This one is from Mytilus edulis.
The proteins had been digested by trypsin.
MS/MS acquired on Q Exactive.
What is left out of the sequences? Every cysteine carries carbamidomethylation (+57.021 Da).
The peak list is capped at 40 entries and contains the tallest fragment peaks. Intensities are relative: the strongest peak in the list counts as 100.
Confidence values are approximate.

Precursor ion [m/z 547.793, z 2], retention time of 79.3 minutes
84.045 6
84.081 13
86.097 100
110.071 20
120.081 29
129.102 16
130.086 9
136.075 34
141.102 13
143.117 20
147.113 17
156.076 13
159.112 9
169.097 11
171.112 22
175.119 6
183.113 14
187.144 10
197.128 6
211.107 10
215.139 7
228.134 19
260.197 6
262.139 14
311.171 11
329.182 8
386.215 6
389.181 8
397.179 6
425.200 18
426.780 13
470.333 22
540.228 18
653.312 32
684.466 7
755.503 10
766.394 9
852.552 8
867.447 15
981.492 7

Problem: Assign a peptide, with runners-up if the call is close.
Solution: LNTILDYDK, fairly confident

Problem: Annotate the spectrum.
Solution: 86.097: imm. L/I, 136.075: imm. Y, 653.312: y5, 228.134: b2, 425.200: y3, 540.228: y4, 147.113: y1, 129.102: y1-H2O, 867.447: y7, 262.139: y2, 84.081: imm. K-NH3, 311.171: b3-H2O, 211.107: b2-NH3, 187.144: internal-TI-CO, 766.394: y6, 130.086: y1-NH3, 329.182: b3, 215.139: internal-TI, 981.492: y8, 197.128: internal-TI-H2O

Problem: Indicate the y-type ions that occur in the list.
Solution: y1, y2, y3, y4, y5, y6, y7 and y8.